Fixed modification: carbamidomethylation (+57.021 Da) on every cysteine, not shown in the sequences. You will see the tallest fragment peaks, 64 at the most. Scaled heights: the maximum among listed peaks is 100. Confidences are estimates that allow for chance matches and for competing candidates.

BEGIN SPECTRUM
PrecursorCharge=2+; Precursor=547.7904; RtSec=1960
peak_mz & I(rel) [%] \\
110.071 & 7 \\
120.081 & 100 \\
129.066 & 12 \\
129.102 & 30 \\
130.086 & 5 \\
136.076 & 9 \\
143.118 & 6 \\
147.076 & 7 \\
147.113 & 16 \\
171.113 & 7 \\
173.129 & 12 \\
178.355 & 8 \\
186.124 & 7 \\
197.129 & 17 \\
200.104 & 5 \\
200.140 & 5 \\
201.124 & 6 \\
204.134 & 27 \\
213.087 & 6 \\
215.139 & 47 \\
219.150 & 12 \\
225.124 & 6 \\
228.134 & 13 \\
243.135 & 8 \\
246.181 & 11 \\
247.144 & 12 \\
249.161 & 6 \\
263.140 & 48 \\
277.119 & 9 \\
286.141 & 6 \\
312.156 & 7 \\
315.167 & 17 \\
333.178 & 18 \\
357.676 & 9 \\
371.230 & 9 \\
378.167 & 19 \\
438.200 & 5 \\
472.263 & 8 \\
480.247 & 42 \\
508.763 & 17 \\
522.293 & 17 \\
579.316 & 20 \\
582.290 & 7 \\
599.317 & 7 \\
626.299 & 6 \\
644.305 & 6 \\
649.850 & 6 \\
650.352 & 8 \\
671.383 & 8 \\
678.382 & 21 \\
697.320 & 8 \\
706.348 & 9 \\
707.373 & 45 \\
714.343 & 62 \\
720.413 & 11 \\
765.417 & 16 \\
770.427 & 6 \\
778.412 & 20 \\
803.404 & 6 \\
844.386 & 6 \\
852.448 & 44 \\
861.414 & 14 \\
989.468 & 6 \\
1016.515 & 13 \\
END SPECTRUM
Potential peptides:
1. EISSGVFEVK | 99%
Mass error: +0.6 ppm
Share of listed intensity explained: 33%
Backbone bonds with an ion: 6 of 9
Organism: Arabidopsis thaliana
Precursor neutral mass: 1093.566 Da
Residues whose order the peaks leave open: E1-I2, G5-V6, F7-E8
Explained peaks: {"120.081": "F immonium", "129.102": "y1-H2O", "130.086": "y1-NH3", "147.113": "y1", "215.139": "a2", "225.124": "b2-H2O", "243.135": "b2", "246.181": "y2", "312.156": "b3-H2O", "522.293": "y4", "678.382": "y6", "765.417": "y7", "852.448": "y8"}

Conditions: Species: Arabidopsis thaliana. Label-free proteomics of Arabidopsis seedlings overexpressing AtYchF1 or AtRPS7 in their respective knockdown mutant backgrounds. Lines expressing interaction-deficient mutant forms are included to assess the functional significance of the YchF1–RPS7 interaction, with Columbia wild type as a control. The protease here was trypsin. Instrument used: Orbitrap Fusion Lumos. Fragmentation used: HCD.